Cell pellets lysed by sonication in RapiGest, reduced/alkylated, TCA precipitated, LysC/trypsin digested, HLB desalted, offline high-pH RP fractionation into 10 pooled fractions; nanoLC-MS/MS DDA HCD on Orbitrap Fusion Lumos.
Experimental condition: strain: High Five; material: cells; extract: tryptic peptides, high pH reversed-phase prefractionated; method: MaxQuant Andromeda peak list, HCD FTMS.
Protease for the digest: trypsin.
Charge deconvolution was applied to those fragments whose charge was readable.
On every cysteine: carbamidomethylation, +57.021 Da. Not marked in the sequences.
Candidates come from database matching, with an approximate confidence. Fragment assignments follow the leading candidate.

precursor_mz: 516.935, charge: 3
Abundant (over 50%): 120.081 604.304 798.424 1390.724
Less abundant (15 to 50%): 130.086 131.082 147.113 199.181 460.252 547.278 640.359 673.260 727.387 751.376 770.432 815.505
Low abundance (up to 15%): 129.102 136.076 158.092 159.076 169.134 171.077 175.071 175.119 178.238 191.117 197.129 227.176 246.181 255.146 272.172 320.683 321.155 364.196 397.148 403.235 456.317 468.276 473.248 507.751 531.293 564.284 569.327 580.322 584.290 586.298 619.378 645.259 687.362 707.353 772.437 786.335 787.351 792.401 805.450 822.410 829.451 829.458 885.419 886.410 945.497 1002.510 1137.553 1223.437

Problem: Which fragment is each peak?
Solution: imm. F (120.081), a2 (131.082), y1-NH3 (158.092), b2 (159.076), SS internal (175.071), y1 (175.119), b5++ (255.146), y2 (272.172), b7++ (364.196), y4 (460.252), b9++ (473.248), y5 (547.278), b6 (580.322), y6-H2O (586.298), y6 (604.304), PRPAFA internal (640.359), y13-NH3++ (687.362), b7 (727.387), y7 (751.376), a8 (770.432), b8 (798.424), y8 (822.410), b9 (945.497), b10 (1002.510), y11 (1137.553), y13 (1390.724)

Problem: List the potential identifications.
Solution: SAPRPAFAFGSSTPR (99%)

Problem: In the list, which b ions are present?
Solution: b2, b5, b6, b7, b8, b9 and b10.

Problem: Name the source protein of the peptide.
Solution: MAP7 domain-containing protein 1 isoform X1 (LOC118278271, A0A9R0DHD3, Spodoptera frugiperda), residues 119 to 133; the same sequence is also encoded elsewhere (other genes: 1).

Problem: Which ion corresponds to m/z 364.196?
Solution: Peak at m/z 364.196, assigned b7++: the first 7 residues (SAPRPAF), charge 2+.

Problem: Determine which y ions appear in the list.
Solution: y1, y2, y4, y5, y6, y7, y8, y11 and y13.